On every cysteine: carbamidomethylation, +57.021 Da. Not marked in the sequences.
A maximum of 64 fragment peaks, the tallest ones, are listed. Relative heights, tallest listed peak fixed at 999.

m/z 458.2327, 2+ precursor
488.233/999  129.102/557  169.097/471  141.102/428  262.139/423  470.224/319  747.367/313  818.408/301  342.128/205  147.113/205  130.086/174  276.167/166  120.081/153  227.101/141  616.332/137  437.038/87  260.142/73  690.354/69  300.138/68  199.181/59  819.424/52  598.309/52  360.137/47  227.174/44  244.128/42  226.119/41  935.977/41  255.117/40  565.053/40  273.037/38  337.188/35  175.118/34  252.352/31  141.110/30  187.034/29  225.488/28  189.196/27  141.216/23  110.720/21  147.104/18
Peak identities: 129.10 [y1-H2O], 130.09 [y1-NH3], 141.10 [a2], 147.11 [y1], 169.10 [b2], 227.10 [internal PE], 244.13 [y2-H2O], 260.14 [internal MK], 262.14 [y2], 300.14 [b3], 342.13 [internal PED], 470.22 [y4-H2O], 488.23 [y4], 616.33 [y5], 747.37 [y6], 818.41 [y7]
Proposed peptides: {"PAMKPEDK": "99%"}
PTMs: none
Theoretical neutral mass: 914.4532 Da
Matched intensity: 80%
Backbone bonds with an ion: 6 of 7
Source protein: Lysine--tRNA ligase (KARS1, Q15046)
Order not fixed by the main ion series: P5-E6

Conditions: Taxonomy: Homo sapiens. Peptide fragmentation: HCD.